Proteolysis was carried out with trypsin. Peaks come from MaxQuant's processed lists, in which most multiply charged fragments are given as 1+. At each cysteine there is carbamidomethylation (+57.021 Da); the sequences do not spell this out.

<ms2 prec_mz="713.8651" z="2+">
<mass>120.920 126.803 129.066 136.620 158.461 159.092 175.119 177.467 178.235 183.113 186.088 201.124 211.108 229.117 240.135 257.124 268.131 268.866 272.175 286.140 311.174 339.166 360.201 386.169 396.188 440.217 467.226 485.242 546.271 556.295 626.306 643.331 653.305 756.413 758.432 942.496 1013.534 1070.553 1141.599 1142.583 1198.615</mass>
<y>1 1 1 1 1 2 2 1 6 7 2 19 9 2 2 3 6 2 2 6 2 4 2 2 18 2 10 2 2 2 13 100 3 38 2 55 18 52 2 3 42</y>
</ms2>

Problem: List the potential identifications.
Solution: EVGAGAWLPWGGAR
ID confidence: very strong, 99%
Other possibilities: -

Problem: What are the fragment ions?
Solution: y1 = 175.119; y4 = 360.201; y5 = 546.271; y6 = 643.331; y7 = 756.413; y8 = 942.496; y9 = 1013.534; y10 = 1070.553; y11 = 1141.599; y12 = 1198.615; b2 = 229.117; b3 = 286.140; b6 = 485.242; y6-NH3 = 626.306; b2-H2O = 211.108; b3-H2O = 268.131; b4-H2O = 339.166; b5-H2O = 396.188; b6-H2O = 467.226; b7-H2O = 653.305; a2 = 201.124; int(GA) = 129.066; int(GAG) = 186.088; int(GAGA) = 257.124; imm(W) = 159.092

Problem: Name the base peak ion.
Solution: m/z 643.331 is assigned as y6, that is, the last 6 residues (PWGGAR), charge 1+.

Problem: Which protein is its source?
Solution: Dyslexia-associated protein KIAA0319 (LOC113492832, A0A7E5VDE0, Trichoplusia ni), residues 859 to 872.

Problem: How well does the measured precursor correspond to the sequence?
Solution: Theory gives m/z 713.8649; the error is then +0.2 ppm.

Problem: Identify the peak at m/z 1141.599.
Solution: That peak, m/z 1141.599, is y11: the last 11 residues (AGAWLPWGGAR), charge 1+.